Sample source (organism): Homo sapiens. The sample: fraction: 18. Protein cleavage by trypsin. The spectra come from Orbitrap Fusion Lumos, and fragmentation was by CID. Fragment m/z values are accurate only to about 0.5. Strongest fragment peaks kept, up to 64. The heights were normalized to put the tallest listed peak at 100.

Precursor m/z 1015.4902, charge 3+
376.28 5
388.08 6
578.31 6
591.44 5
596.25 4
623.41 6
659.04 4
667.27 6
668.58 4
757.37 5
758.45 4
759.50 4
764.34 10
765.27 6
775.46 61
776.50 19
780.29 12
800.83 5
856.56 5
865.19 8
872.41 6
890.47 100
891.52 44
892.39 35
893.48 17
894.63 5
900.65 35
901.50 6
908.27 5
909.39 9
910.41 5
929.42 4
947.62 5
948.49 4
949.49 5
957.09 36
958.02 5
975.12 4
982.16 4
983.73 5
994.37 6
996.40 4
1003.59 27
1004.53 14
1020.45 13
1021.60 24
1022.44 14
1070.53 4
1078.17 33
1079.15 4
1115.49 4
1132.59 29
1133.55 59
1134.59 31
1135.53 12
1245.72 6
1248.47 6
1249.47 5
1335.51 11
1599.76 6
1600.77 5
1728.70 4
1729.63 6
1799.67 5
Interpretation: [TMT6plex]-M[Oxidation]SNWQGAIDSC[Trioxidation]LEALELDPSNTK[TMT6plex]
How sure: highly likely
PTMs: a TMT 6/10/11-plex tag on the N-terminus, oxidation on M1, trioxidation on C11 and a TMT 6/10/11-plex tag on K23
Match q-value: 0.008
Residues the ladder does not order: M1-N3, Q5-G6, P19-S20, N21-T22
Identified fragments:
- 376.28: y1
- 578.31: b3
- 591.44: y3
- 623.41: y9(2+)
- 659.04: y10(2+)
- 757.37: y5-18
- 764.34: b4
- 765.27: b4 M+1
- 775.46: y5
- 776.50: y5 M+1
- 780.29: y12(2+)
- 865.19: b13(2+)
- 872.41: y6-18
- 890.47: y6
- 891.52: y6 M+1
- 900.65: b14(2+)
- 949.49: b6
- 957.09: b15(2+)
- 1003.59: y7
- 1004.53: y7 M+1
- 1020.45: b7
- 1021.60: b16(2+)
- 1078.17: b17(2+)
- 1132.59: y8
- 1133.55: b8
- 1134.59: b8 M+1
- 1245.72: y9
- 1248.47: b9
- 1249.47: b9 M+1
- 1335.51: b10
- 1599.76: b12
- 1600.77: b12 M+1
- 1728.70: b13
- 1799.67: b14